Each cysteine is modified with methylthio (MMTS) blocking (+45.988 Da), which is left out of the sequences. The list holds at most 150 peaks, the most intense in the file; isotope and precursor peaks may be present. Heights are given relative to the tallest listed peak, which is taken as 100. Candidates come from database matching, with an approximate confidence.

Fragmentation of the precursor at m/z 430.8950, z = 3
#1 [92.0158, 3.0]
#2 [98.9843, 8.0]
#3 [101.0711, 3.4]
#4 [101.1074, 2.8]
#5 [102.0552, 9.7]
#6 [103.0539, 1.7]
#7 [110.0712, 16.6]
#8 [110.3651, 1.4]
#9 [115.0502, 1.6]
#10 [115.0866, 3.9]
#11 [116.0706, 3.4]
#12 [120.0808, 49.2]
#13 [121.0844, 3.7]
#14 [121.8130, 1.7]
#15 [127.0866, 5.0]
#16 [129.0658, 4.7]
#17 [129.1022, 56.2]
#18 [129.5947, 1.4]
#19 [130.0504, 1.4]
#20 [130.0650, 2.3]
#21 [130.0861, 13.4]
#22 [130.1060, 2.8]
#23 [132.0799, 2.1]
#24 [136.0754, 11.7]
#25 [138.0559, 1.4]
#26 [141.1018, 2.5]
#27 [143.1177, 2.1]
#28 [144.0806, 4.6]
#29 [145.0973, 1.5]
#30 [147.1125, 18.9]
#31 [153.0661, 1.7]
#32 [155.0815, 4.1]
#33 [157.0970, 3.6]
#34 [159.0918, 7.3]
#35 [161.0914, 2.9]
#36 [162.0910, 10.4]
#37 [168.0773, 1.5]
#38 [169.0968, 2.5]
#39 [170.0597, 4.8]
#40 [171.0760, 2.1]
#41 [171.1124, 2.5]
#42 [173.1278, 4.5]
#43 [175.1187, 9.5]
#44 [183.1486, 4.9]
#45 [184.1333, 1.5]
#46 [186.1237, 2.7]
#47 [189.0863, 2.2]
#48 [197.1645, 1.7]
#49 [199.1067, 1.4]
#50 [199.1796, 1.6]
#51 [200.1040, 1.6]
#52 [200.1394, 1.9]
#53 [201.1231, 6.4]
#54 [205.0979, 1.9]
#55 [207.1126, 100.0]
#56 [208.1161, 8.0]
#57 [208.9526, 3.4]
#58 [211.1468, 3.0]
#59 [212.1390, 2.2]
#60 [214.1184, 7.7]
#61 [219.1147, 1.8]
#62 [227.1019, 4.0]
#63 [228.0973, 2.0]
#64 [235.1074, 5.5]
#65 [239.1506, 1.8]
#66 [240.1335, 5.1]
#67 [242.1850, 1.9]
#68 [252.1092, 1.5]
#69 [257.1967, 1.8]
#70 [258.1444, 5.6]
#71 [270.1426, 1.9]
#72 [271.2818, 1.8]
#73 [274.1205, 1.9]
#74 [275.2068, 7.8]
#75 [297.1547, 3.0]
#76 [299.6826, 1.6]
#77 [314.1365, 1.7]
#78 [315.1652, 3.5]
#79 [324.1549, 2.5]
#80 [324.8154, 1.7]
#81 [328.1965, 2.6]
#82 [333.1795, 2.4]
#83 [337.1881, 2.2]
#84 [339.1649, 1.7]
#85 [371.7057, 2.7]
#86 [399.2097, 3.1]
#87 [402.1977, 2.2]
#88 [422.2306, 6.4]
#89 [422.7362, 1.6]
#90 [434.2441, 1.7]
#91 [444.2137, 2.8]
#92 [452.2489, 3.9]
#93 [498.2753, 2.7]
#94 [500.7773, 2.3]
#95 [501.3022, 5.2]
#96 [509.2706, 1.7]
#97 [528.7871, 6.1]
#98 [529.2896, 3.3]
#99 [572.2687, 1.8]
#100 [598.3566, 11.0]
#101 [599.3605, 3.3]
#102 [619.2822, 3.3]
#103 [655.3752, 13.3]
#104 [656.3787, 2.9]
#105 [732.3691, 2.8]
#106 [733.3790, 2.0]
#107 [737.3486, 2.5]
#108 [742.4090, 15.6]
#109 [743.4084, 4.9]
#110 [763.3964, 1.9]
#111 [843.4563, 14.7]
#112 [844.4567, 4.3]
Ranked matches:
#1 SFGGVTSGPPEKK	99%
Mods: none | Chemical formula: C57H91N15O19 | Monoisotopic mass: 1289.6616 Da | Precursor mass error: +1.2 ppm | Matched intensity: 69% | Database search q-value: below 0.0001 | Order taken from the database: S1-F2, G3-V5, P10-E11
Peak identities: 147.1125 y1 +K, 275.2068 y2 +K, 501.3022 y4 +PE, 598.3566 y5 +P, 299.6826 y5++, 655.3752 y6 +G, 328.1965 y6++, 742.4090 y7 +S, 371.7057 y7++, 843.4563 y8 +T, 422.2306 y8++, 528.7871 y11++ +GGV, 235.1074 b2 +SF, 129.1022 y1-H2O, 130.0861 y1-NH3, 257.1967 y2-H2O, 129.5947 y2-NH3++, 274.1205 b3-H2O, 207.1126 a2, 115.0502 int. GG, 127.0866 int. GP-CO, 155.0815 int. GP, 157.0970 int. GV, 161.0914 int. TS-CO, 171.0760 int. TS-H2O, 173.1278 int. VT-CO, 189.0863 int. TS, 199.1067 int. PE-CO, 201.1231 int. VT, 205.0979 int. FG, 214.1184 int. GGV, 227.1019 int. PE, 240.1335 int. EK-H2O, 258.1444 int. EK, 315.1652 int. GGVT, 324.1549 int. PPE, 339.1649 int. SGPP, 452.2489 int. PPEK, 101.1074 immonium K, 102.0552 immonium E, 120.0808 immonium F, 121.0844 immonium F M+1, 208.1161 a2 M+1, 422.7362 y8++ M+1, 529.2896 y11++ M+1, 599.3605 y5 M+1, 656.3787 y6 M+1, 743.4084 y7 M+1, 844.4567 y8 M+1

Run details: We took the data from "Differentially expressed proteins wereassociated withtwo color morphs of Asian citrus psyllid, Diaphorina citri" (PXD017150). Sample organism: Diaphorina citri. Digested with trypsin. The mass spectrometer used for acquisition was Q Exactive.